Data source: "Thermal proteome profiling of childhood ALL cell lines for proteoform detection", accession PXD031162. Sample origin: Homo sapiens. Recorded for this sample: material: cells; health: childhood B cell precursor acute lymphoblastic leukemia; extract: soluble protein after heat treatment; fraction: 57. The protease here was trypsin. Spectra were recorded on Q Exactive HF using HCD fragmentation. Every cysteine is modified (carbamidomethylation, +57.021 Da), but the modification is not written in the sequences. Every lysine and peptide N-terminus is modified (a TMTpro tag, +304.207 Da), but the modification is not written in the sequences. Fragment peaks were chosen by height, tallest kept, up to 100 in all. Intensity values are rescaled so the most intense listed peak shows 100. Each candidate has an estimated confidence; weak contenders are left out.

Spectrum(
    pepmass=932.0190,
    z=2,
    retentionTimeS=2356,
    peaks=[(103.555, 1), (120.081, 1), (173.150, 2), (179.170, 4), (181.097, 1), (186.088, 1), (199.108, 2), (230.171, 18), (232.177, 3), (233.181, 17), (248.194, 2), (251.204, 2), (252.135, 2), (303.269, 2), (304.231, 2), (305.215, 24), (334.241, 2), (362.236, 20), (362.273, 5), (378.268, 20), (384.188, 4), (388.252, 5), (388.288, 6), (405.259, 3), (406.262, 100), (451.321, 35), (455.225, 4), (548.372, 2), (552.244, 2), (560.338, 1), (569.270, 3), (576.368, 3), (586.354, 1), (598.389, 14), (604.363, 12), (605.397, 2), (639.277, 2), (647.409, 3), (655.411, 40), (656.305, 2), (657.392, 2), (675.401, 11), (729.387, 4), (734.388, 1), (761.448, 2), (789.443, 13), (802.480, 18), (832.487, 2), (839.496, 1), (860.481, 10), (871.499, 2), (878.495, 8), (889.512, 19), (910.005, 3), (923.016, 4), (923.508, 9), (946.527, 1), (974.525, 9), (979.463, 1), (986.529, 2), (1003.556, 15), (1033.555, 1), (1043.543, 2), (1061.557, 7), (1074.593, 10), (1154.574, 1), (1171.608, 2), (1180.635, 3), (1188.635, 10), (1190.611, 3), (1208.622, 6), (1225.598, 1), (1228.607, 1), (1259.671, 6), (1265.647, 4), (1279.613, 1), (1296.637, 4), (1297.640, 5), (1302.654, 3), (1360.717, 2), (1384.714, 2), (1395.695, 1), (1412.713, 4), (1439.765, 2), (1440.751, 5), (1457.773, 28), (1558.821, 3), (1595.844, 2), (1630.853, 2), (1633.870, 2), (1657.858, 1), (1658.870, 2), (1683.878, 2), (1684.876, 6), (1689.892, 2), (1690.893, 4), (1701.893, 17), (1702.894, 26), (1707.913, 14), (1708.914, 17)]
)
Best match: TPTANANSFGFK
Estimated confidence: secure, 99%
Modifications: only the fixed ones; Intensity explained: 67%; Bond coverage: 11 of 11; Species: Homo sapiens; Order not shown by the fragments: none
Fragment ions: 406.262 (b_1), 655.411 (y_3), 451.321 (y_1), 1457.773 (y_11), 305.215 (tag ion), 378.268 (a_1), 889.512 (y_5), 802.480 (y_4), 1003.556 (y_6), 598.389 (y_2), 789.443 (b_5), 604.363 (b_3), 675.401 (b_4), 1188.635 (y_8), 1074.593 (y_7), 860.481 (b_6), 974.525 (b_7), 923.508 (prec-NH3 2+), 1061.557 (b_8), 1208.622 (b_9), 1259.671 (y_9), 1440.751 (y_11-NH3), 384.188 (int. PTAN), 1265.647 (b_10), 455.225 (int. PTANA), 923.016 (prec-H2O 2+), 729.387 (y_11 2+), 1412.713 (b_11), 647.409 (a_4), 569.270 (int. PTANAN), 1190.611 (b_9-H2O), 1180.635 (a_9), 576.368 (a_3), 986.529 (y_6-NH3), 1171.608 (y_8-NH3), 1439.765 (y_11-H2O), 657.392 (b_4-H2O), 832.487 (a_6), 1360.717 (y_10), 761.448 (a_5), 1043.543 (b_8-H2O), 1384.714 (a_11), 199.108 (int. PT), 871.499 (y_5-H2O), 181.097 (int. PT-H2O), 586.354 (b_3-H2O), 1395.695 (b_11-NH3), 120.081 (F immonium), 186.088 (int. AN), 1033.555 (a_8), 946.527 (a_7)